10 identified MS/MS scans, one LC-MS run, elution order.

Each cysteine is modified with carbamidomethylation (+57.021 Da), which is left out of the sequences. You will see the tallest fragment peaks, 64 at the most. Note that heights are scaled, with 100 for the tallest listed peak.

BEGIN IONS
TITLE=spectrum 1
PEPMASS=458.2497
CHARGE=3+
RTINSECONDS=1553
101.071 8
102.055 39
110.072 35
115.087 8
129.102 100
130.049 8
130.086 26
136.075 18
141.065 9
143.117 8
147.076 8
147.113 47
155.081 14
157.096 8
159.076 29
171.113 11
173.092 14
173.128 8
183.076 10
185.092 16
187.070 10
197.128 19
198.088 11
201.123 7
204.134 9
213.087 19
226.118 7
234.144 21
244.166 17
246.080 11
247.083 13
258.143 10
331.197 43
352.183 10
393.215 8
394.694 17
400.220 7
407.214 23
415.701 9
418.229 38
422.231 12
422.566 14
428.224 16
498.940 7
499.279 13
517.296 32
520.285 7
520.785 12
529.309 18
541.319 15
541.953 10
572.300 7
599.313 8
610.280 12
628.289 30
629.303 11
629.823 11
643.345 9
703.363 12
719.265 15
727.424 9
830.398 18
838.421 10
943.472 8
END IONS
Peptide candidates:
1. EAETKSPLVSPSK (prob. 99%)
Chemical formula: C59H101N15O22
Peak assignments:
147.11 y1
234.14 y2
331.20 y3
418.23 y4
517.30 y5
129.10 y1-H2O
130.09 y1-NH3
157.10 y3-H2O^2+
400.22 y4-H2O
183.08 b2-H2O
628.29 b6-H2O
838.42 b8-H2O
102.06 a1
173.09 a2

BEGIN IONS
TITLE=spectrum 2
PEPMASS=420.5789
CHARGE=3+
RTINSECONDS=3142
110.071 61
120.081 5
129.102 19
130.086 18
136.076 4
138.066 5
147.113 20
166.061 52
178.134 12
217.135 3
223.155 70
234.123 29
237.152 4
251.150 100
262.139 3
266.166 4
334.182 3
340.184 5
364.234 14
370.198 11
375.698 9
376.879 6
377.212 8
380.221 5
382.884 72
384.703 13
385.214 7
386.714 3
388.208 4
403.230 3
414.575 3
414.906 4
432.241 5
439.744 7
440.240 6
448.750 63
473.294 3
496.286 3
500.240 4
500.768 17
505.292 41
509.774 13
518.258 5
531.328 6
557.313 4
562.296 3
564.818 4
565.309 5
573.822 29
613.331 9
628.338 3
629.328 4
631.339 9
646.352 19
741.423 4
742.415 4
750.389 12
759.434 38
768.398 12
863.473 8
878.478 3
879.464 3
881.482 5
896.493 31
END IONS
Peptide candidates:
1. IHIHIDRIDK (prob. 99%)
Chemical formula: C56H94N18O15
Peak assignments:
147.11 y1
262.14 y2
531.33 y4
266.17 y4^2+
646.35 y5
759.43 y6
380.22 y6^2+
896.49 y7
448.75 y7^2+
505.29 y8^2+
573.82 y9^2+
382.88 y9^3+
251.15 b2
364.23 b3
557.31 b9^2+
129.10 y1-H2O
130.09 y1-NH3
628.34 y5-H2O
629.33 y5-NH3
741.42 y6-H2O
742.42 y6-NH3
878.48 y7-H2O
879.46 y7-NH3
439.74 y7-H2O^2+
440.24 y7-NH3^2+
496.29 y8-H2O^2+
564.82 y9-H2O^2+
565.31 y9-NH3^2+
223.16 a2
414.58 parent-H2O^3+
414.91 parent-NH3^3+
388.21 internal HIH
110.07 imm. H

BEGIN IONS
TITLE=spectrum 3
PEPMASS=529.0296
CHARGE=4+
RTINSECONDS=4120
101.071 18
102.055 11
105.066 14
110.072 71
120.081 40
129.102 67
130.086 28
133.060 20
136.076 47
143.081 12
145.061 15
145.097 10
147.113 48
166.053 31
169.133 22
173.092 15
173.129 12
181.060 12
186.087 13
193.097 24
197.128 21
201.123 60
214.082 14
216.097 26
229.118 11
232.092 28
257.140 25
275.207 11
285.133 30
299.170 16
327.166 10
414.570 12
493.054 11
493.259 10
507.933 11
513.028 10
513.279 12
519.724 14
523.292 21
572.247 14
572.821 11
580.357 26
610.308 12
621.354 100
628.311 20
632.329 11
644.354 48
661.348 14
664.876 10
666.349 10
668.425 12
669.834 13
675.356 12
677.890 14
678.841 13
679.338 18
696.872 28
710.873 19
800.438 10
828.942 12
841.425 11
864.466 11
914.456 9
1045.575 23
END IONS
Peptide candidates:
1. HFTADSALRQQTLPRPM[+15.9949]K (prob. 90%)
Chemical formula: C91H149N29O27S
Peak assignments:
147.11 y1
644.35 y5
828.94 y14^2+
864.47 y15^2+
285.13 b2
572.25 b5
628.31 b11^2+
678.84 b12^2+
129.10 y1-H2O
130.09 y1-NH3
580.36 y5-CH4SO
669.83 b12-H2O^2+
257.14 a2
513.03 parent-CH4SO^4+
101.07 imm. Q
110.07 imm. H
120.08 imm. F
513.28 parent-CH4SO^4+ isotope
679.34 b12^2+ isotope

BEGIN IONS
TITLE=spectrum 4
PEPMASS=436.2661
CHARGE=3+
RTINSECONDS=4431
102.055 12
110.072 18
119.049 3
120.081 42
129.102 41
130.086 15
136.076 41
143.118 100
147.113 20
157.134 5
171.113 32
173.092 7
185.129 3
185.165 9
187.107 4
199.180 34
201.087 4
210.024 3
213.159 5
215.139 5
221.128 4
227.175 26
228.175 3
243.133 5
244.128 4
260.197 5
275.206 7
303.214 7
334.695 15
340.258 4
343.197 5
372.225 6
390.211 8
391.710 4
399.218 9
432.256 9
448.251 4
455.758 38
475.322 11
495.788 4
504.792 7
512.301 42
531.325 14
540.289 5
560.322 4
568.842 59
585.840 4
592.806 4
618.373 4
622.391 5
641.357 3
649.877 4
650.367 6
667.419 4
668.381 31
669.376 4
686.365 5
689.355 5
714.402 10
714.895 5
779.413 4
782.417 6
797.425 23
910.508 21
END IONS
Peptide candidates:
1. AVLLLEHVERK (prob. 99%)
Chemical formula: C59H103N17O16
Peak assignments:
147.11 y1
303.21 y2
432.26 y3
531.33 y4
668.38 y5
334.70 y5^2+
797.43 y6
399.22 y6^2+
910.51 y7
455.76 y7^2+
512.30 y8^2+
568.84 y9^2+
618.37 y10^2+
171.11 b2
129.10 y1-H2O
130.09 y1-NH3
650.37 y5-H2O
779.41 y6-H2O
390.21 y6-H2O^2+
143.12 a2
185.17 internal VL-CO
199.18 internal LL-CO
213.16 internal VL
215.14 internal LE-CO
227.18 internal LL
243.13 internal LE
340.26 internal LLL
102.06 imm. E
110.07 imm. H

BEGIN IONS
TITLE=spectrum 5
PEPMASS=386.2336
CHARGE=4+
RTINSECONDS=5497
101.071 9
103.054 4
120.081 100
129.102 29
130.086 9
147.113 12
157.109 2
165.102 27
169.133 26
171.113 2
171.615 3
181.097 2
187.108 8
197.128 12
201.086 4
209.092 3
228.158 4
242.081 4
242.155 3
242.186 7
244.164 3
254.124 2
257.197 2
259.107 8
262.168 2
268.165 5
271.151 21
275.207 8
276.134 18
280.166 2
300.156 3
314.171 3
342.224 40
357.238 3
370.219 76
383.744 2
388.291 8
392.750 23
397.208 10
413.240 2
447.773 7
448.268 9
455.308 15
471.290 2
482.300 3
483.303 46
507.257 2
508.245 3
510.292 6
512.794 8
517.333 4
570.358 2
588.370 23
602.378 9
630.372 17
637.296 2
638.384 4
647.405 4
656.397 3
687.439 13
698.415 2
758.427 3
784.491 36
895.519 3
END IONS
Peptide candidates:
1. RNVIFQPVAELKK (prob. 99%)
Chemical formula: C71H120N20O18
Peak assignments:
147.11 y1
275.21 y2
388.29 y3
517.33 y4
588.37 y5
687.44 y6
784.49 y7
392.75 y7^2+
262.17 y7^3+
271.15 b2
370.22 b3
483.30 b4
242.16 b4^2+
630.37 b5
758.43 b6
129.10 y1-H2O
130.09 y1-NH3
257.20 y2-H2O
570.36 y5-H2O
383.74 y7-H2O^2+
895.52 y8-NH3
447.77 y8-H2O^2+
448.27 y8-NH3^2+
254.12 b2-NH3
342.22 a3
455.31 a4
602.38 a5
169.13 internal PV-CO
171.11 internal VA
197.13 internal PV
201.09 internal AE
242.19 internal LK
268.17 internal PVA
276.13 internal FQ
300.16 internal VAE
314.17 internal AEL
397.21 internal PVAE
413.24 internal VAEL
510.29 internal PVAEL
638.38 internal PVAELK
101.07 imm. Q
120.08 imm. F

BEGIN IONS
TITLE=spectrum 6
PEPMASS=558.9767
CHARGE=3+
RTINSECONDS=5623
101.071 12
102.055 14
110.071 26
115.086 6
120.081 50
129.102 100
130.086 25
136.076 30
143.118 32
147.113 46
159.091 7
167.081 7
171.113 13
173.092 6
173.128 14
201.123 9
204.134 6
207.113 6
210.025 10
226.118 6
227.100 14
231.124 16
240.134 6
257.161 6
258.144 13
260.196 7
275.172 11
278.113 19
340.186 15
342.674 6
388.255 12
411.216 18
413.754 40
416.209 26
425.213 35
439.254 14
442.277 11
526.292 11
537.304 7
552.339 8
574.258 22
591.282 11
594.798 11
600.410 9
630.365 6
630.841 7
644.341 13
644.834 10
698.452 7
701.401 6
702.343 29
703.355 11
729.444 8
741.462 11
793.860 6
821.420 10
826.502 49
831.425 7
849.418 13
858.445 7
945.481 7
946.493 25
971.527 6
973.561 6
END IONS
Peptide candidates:
1. SRGDGTKFPELVIQK (prob. 99%)
Chemical formula: C74H123N21O23
Peak assignments:
147.11 y1
275.17 y2
388.26 y3
600.41 y5
729.44 y6
826.50 y7
413.75 y7^2+
973.56 y8
630.37 y11^2+
574.26 b6
702.34 b7
849.42 b8
425.21 b8^2+
594.80 b11^2+
644.34 b12^2+
129.10 y1-H2O
130.09 y1-NH3
257.16 y2-H2O
258.14 y2-NH3
342.67 b7-H2O^2+
831.43 b8-H2O
416.21 b8-H2O^2+
821.42 a8
227.10 internal PE
340.19 internal PEL
439.25 internal PELV
552.34 internal PELVI
101.07 imm. Q
102.06 imm. E
120.08 imm. F

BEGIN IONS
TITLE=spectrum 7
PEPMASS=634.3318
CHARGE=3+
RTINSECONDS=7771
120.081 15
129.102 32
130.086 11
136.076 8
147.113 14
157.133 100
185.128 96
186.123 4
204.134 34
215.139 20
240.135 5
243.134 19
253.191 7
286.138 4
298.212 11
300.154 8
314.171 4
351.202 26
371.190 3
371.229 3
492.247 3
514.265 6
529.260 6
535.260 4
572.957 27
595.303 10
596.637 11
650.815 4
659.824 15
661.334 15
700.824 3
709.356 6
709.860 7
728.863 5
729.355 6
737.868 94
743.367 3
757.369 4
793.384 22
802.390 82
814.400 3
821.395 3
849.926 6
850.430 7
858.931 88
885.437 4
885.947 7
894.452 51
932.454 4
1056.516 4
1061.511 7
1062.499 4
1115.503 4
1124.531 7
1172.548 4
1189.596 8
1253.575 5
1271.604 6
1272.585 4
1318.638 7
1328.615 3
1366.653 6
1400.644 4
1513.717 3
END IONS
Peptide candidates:
1. LALEGVEKERDFYFGK (prob. 99%)
Chemical formula: C88H133N21O26
Peak assignments:
147.11 y1
204.13 y2
351.20 y3
514.27 y4
661.33 y5
932.45 y7
1061.51 y8
1189.60 y9
595.30 y9^2+
1318.64 y10
659.82 y10^2+
709.36 y11^2+
737.87 y12^2+
802.39 y13^2+
535.26 y13^3+
858.93 y14^2+
572.96 y14^3+
894.45 y15^2+
596.64 y15^3+
185.13 b2
298.21 b3
129.10 y1-H2O
130.09 y1-NH3
186.12 y2-H2O
650.82 y10-H2O^2+
728.86 y12-H2O^2+
729.36 y12-NH3^2+
793.38 y13-H2O^2+
849.93 y14-H2O^2+
885.44 y15-H2O^2+
157.13 a2
215.14 internal LE-CO
243.13 internal LE
286.14 internal EGV
300.15 internal LEG
314.17 internal ALE
371.19 internal ALEG
120.08 imm. F
136.08 imm. Y
709.86 y11^2+ isotope
850.43 y14-H2O^2+ isotope

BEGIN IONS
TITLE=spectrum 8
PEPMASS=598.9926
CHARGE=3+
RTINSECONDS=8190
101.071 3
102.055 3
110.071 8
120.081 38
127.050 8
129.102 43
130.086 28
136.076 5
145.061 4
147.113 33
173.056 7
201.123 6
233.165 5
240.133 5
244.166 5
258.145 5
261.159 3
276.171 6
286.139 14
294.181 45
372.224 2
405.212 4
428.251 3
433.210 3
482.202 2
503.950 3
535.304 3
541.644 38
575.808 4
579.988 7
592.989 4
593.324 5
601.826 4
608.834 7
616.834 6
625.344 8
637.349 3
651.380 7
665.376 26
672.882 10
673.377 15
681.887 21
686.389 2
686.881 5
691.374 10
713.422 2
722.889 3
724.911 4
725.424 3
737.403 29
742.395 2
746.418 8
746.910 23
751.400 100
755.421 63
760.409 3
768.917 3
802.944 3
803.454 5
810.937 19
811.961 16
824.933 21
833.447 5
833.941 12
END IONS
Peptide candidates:
1. GDIFLVRGGMRAVEFK (prob. 99%)
Chemical formula: C81H131N23O21S
Peak assignments:
147.11 y1
294.18 y2
593.32 y5
575.81 y10^2+
625.34 y11^2+
681.89 y12^2+
755.42 y13^2+
503.95 y13^3+
811.96 y14^2+
541.64 y14^3+
579.99 y15^3+
173.06 b2
286.14 b3
433.21 b4
601.83 b11^2+
637.35 b12^2+
686.88 b13^2+
751.40 b14^2+
824.93 b15^2+
129.10 y1-H2O
130.09 y1-NH3
276.17 y2-H2O
405.21 y3-H2O
616.83 y11-NH3^2+
672.88 y12-H2O^2+
673.38 y12-NH3^2+
746.42 y13-H2O^2+
746.91 y13-NH3^2+
803.45 y14-NH3^2+
742.40 b14-H2O^2+
145.06 a2
258.15 a3
592.99 parent-H2O^3+
233.17 internal IF-CO
261.16 internal IF
102.06 imm. E
120.08 imm. F

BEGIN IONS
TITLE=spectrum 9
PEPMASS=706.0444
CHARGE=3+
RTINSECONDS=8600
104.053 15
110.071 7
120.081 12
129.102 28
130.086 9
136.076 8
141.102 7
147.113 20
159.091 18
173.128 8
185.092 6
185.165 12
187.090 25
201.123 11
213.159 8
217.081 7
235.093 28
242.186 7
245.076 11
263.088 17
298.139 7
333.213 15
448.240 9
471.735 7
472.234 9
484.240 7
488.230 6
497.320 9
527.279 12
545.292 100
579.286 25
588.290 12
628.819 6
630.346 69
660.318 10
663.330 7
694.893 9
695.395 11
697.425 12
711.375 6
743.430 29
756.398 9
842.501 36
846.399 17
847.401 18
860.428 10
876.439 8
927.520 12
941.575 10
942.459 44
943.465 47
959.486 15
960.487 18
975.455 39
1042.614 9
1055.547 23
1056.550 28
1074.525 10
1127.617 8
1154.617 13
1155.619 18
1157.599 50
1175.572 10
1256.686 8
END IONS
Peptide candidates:
1. EALRASTMDVTVVLPSGLEK (prob. 90%)
Chemical formula: C91H158N24O31S
Peak assignments:
147.11 y1
630.35 y6
743.43 y7
842.50 y8
941.58 y9
1042.61 y10
860.43 b8
975.46 b9
488.23 b9^2+
1074.53 b10
1175.57 b11
588.29 b11^2+
129.10 y1-H2O
130.09 y1-NH3
711.38 b7-H2O
579.29 b11-H2O^2+
628.82 b12-H2O^2+
484.24 internal PSGLE
104.05 imm. M

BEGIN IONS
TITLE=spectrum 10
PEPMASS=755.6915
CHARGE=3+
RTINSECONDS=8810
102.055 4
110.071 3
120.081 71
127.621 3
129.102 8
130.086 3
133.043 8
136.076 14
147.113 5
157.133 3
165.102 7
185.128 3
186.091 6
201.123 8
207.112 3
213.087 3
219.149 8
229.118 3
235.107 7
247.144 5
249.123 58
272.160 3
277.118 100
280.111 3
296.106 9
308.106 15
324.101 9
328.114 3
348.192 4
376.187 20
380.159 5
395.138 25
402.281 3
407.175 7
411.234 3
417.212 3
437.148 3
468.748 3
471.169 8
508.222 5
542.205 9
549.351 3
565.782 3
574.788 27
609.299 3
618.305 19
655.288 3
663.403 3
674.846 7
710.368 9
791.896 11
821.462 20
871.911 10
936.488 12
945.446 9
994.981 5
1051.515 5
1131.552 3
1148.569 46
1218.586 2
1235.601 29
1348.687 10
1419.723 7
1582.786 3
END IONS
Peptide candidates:
1. FEVFCYALSPDDGTNFRVK (prob. 99%)
Chemical formula: C103H149N25O31S
Peak assignments:
147.11 y1
402.28 y3
549.35 y4
821.46 y7
411.23 y7^2+
936.49 y8
468.75 y8^2+
1051.52 y9
1148.57 y10
574.79 y10^2+
1235.60 y11
618.31 y11^2+
1348.69 y12
674.85 y12^2+
1419.72 y13
710.37 y13^2+
1582.79 y14
791.90 y14^2+
871.91 y15^2+
945.45 y16^2+
994.98 y17^2+
277.12 b2
376.19 b3
129.10 y1-H2O
130.09 y1-NH3
1131.55 y10-NH3
565.78 y10-H2O^2+
609.30 y11-H2O^2+
249.12 a2
348.19 a3
157.13 internal AL-CO
185.13 internal AL
201.12 internal LS
207.11 internal YA-CO
213.09 internal PD
219.15 internal VF-CO
229.12 internal EV
235.11 internal YA
247.14 internal VF
272.16 internal ALS
280.11 internal FC-CO
296.11 internal CY-CO
308.11 internal FC
324.10 internal CY
328.11 internal PDD
395.14 internal CYA
407.18 internal VFC
471.17 internal FCY
508.22 internal CYAL
542.21 internal FCYA
102.06 imm. E
120.08 imm. F
133.04 imm. C(cam)
136.08 imm. Y

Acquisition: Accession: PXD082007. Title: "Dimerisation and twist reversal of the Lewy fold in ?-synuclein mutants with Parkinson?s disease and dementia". Derived from Homo sapiens. Sarkosyl-insoluble pellets dissolved in hexafluoroisopropanol, dried, reduced/alkylated in urea, digested with Lys-C then trypsin, desalted on C18/Poros R3 stage tips; label-free LC-MS/MS on Q Exactive Plus Orbitrap. Experimental condition: material: brain; extract: sarkosyl-insoluble fraction; clinical group: Parkinson's disease; method: label-free LC-MS/MS, Q Exactive Plus. Enzymatic digestion was performed using trypsin. Ions fragmented via HCD.